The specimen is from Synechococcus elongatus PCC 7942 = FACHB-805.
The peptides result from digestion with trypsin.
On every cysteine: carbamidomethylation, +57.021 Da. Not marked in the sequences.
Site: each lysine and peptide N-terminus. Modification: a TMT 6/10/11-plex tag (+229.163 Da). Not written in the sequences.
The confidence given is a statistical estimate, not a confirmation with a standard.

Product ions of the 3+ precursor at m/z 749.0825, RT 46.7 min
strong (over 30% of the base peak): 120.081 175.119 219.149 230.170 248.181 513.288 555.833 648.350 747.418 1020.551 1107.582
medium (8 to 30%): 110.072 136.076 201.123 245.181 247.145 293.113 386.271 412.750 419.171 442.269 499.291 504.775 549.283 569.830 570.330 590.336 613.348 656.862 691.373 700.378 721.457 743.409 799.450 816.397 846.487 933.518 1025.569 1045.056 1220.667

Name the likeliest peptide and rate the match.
{"RLPNNSNLSSSVVVICTR": "99%"}

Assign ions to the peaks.
- b7²⁺, 513.288
- cleaved tag, 230.170
- y6, 747.418
- y1, 175.119
- y10, 1107.582
- y5, 648.350
- y9, 1020.551
- b11²⁺, 700.378
- b11-H2O²⁺, 691.373
- y4, 549.283
- y7, 846.487
- y8, 933.518
- b7, 1025.569
- b13²⁺, 799.450
- b8²⁺ isotope, 570.330
- b9²⁺, 613.348
- b1, 386.271
- b8²⁺, 569.830
- b10²⁺, 656.862
- b5²⁺, 412.750
- y11, 1220.667
- p-NH3³⁺, 743.409
- y3-NH3, 419.171
- b7-NH3²⁺, 504.775
- LS internal, 201.123

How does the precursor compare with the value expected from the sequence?
Referenced to the computed m/z of 749.0810, the error is +2.0 ppm.

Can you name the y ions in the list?
y1, y4, y5, y6, y7, y8, y9, y10 and y11.

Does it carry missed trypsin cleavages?
1 (after R1).

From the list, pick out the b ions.
b1, b5, b7, b8, b9, b10, b11 and b13.